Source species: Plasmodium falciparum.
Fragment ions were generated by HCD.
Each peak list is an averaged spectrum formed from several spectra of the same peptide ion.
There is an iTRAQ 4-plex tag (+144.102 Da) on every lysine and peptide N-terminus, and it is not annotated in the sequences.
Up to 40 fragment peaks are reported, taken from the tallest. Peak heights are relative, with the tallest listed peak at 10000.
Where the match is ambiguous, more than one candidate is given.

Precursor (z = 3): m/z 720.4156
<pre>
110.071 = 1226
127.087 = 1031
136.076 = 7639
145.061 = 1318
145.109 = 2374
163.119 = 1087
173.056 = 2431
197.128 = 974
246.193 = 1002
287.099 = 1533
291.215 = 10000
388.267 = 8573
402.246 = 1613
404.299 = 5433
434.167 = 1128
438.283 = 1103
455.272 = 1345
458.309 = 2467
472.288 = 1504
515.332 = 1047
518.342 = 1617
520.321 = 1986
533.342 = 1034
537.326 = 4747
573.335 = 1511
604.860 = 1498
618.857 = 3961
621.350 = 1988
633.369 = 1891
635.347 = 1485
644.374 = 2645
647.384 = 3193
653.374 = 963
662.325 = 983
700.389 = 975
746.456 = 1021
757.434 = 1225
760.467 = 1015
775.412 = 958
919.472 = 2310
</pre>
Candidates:
* IVDKISEYYLNEIK (99%)
Elemental formula: C92[13C]9H163N20[15N]3O28
Theoretical neutral mass: 2158.2251 Da
Intensity explained: 47%
Order taken from the database: I1-D3, K4-E7
Annotation: 291.215 y1+, 136.076 immonium Y, 404.299 y2+, 537.326 b7++, 618.857 b8++, 647.384 y4+, 145.109 cleaved tag, 472.288 b3+, 515.332 y3-H2O+, 533.342 y3+, 760.467 y5+, 700.389 b9++